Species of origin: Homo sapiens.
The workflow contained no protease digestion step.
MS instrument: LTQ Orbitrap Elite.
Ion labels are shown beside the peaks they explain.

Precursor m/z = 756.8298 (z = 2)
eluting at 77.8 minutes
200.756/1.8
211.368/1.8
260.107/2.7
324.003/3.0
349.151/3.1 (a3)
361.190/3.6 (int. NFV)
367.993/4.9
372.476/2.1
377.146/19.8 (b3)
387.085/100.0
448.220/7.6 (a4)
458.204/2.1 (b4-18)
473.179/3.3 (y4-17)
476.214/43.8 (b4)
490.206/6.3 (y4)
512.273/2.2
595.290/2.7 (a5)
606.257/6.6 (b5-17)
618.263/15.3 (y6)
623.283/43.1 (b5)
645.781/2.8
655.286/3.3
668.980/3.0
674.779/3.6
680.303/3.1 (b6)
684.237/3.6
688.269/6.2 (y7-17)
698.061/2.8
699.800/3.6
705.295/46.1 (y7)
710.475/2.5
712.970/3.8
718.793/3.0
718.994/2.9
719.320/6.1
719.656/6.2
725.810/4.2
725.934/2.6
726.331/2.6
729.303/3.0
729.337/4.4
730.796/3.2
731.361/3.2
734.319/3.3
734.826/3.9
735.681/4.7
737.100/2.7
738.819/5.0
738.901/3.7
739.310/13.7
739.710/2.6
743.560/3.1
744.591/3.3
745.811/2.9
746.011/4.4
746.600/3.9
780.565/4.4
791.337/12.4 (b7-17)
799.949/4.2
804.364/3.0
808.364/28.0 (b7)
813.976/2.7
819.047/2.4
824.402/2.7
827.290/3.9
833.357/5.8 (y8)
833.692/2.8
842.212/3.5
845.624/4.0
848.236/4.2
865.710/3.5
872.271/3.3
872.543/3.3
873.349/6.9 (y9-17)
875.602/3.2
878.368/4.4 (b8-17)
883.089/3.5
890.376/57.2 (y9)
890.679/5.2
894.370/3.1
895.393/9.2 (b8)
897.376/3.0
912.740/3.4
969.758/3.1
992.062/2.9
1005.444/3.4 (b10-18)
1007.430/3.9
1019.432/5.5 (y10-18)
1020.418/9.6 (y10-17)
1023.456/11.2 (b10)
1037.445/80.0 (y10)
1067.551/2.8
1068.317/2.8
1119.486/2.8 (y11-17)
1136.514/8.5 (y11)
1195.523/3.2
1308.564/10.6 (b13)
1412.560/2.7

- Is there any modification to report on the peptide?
  No, none.

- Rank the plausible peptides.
  DNFVFGQSGAGNNW
Certainty: 99%

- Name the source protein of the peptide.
  Tubulin beta-4A chain (TUBB4A, P04350), residues 88 to 101 (other genes whose proteins hold it: 4).

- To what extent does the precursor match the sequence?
  The deviation from the calculated m/z of 756.8288 is +1.4 ppm.

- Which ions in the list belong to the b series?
  b3, b4, b5, b6, b7, b8, b10 and b13.